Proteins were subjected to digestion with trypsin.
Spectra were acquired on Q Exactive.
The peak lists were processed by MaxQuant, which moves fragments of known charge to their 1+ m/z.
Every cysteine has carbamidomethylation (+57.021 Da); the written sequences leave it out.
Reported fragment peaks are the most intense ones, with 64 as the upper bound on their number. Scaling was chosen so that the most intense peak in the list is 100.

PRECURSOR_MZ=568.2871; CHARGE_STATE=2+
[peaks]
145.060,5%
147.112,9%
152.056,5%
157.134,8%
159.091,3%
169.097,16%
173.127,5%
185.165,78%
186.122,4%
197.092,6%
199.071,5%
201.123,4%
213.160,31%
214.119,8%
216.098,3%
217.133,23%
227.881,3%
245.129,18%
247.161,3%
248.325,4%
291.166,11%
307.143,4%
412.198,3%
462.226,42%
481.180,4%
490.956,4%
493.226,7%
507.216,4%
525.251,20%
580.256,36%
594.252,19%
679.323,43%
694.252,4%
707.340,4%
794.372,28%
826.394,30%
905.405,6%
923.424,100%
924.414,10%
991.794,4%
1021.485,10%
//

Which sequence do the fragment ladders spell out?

Neutral precursor mass: 1134.560 Da, from m/z 568.2871 at charge 2+.

Take water plus a proton (19.018) as the start and read the y series from the C-terminus:
y1 147.112: +128.094 = K
y2 307.143: +160.031 = C(+57.02)
y4 507.216: +200.073 = possibly A + E
y5 594.252: +87.036 = S
y6 707.340: +113.088 = L/I
y7 794.372: +87.032 = S
y8 923.424: +129.052 = E
Interval from the last y ion to the full peptide (MH+): 212.14 = possibly L/I + V

These steps get as far as [gap 212.14]ESLS[gap 200.073]CK, leaving the gaps open. Leu and Ile weigh the same, so both are written L.

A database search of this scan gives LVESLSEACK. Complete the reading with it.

Gap 212.14 -> LV (212.152)
Gap 200.073 -> EA (200.080)
Whole peptide: calculated 1134.559 Da, measured 1134.560.

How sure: 99%
Assigned peaks: 923.42 -> y8, 185.17 -> a2, 213.16 -> b2, 794.37 -> y7, 594.25 -> y5, 147.11 -> y1, 905.41 -> y8-H2O, 173.13 -> int(SL-CO), 707.34 -> y6, 307.14 -> y2, 201.12 -> int(SL), 507.22 -> y4